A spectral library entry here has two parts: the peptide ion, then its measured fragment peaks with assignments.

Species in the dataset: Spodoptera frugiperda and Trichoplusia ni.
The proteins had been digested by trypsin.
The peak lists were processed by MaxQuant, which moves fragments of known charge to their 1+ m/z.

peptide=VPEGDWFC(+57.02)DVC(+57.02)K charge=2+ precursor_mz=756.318
1. (110.072 33.0)
2. (120.081 63.0) [immonium F]
3. (129.102 76.7) [y1-H2O]
4. (130.086 36.1) [y1-NH3]
5. (133.043 31.4) [immonium C(cam)]
6. (136.076 40.2)
7. (147.113 64.7) [y1]
8. (155.118 22.7)
9. (159.092 22.4) [immonium W]
10. (169.134 47.7) [a2]
11. (173.128 15.6)
12. (175.119 38.2)
13. (183.149 32.2)
14. (185.165 30.4)
15. (186.124 16.6)
16. (197.129 40.8) [b2]
17. (199.108 88.4) [int PE-CO]
18. (212.103 44.4)
19. (219.116 55.6)
20. (227.103 81.0) [int PE]
21. (249.091 21.6)
22. (282.180 15.7)
23. (284.125 26.7) [int PEG]
24. (307.143 100.0) [y2]
25. (325.187 25.9)
26. (399.151 66.7) [int PEGD]
27. (406.212 42.7) [y3]
28. (428.287 17.3)
29. (457.278 31.2)
30. (521.241 25.3) [y4]
31. (681.267 52.7) [y5]
32. (713.432 21.2)
33. (714.432 31.5)
34. (716.393 16.3)
35. (828.337 50.0) [y6]
36. (1007.355 26.3)
37. (1014.417 52.5) [y7]
38. (1186.463 81.8) [y9]
39. (1315.509 53.4) [y10]
40. (1412.559 68.4) [y11]
P(correct): 99%

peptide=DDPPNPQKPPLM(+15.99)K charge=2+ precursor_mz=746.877
1. (129.102 12.5) [y1-H2O]
2. (130.086 5.7) [y1-NH3]
3. (136.076 4.6)
4. (147.113 9.5) [y1]
5. (175.119 8.3)
6. (195.113 5.3)
7. (212.103 17.8)
8. (212.138 5.7)
9. (226.119 10.0)
10. (230.150 7.2) [y2-CH4SO]
11. (231.061 5.1) [b2]
12. (281.161 10.1)
13. (294.148 13.2) [y2]
14. (309.156 41.4) [int PPN]
15. (328.114 12.5) [b3]
16. (354.214 13.2) [int PQK]
17. (417.220 4.8)
18. (425.167 5.5) [b4]
19. (473.243 5.4)
20. (537.340 31.5) [y5-CH4SO]
21. (601.338 57.1) [y5]
22. (662.362 20.5) [int PPNPQK]
23. (682.391 6.8)
24. (729.438 5.1) [y6]
25. (890.545 29.8) [y8-CH4SO]
26. (941.562 4.6)
27. (954.543 44.4) [y8]
28. (969.550 14.1)
29. (1004.591 7.4) [y9-CH4SO]
30. (1052.589 19.3)
31. (1070.601 10.7)
32. (1101.641 18.6) [y10-CH4SO]
33. (1116.590 6.6)
34. (1134.596 17.0)
35. (1165.642 21.5) [y10]
36. (1181.672 10.2)
37. (1198.694 100.0) [y11-CH4SO]
38. (1244.674 11.1)
39. (1262.692 95.3) [y11]
40. (1493.660 37.5)
P(correct): 99%

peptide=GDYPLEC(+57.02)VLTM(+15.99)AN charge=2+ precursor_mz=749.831
1. (120.081 15.6)
2. (129.102 10.2)
3. (130.087 7.3)
4. (133.061 29.1) [y1]
5. (136.076 100.0) [immonium Y]
6. (147.113 12.3)
7. (167.082 5.5)
8. (175.119 11.5)
9. (179.049 5.5)
10. (183.149 16.2)
11. (185.071 9.3)
12. (185.091 5.9)
13. (187.071 13.5) [y2-NH3]
14. (191.084 8.4)
15. (199.180 16.5)
16. (201.124 6.2)
17. (204.098 16.1) [y2]
18. (211.144 13.3)
19. (213.087 7.7)
20. (214.053 9.7)
21. (219.080 13.6)
22. (227.175 18.1)
23. (229.118 6.8)
24. (249.090 17.6)
25. (250.089 5.3)
26. (250.119 15.4)
27. (261.122 6.8)
28. (320.127 8.1) [int TM(+15.99)A]
29. (336.118 6.2) [b3]
30. (340.187 20.1) [int PLE]
31. (342.201 6.8)
32. (351.133 11.7) [y3]
33. (383.192 5.4)
34. (433.164 6.7)
35. (452.181 9.6) [y4]
36. (500.214 9.2) [int PLEC(+57.02)]
37. (599.287 9.1) [int PLEC(+57.02)V]
38. (712.368 6.2) [int PLEC(+57.02)VL]
39. (795.406 6.4)
40. (1040.611 15.9)
P(correct): 99%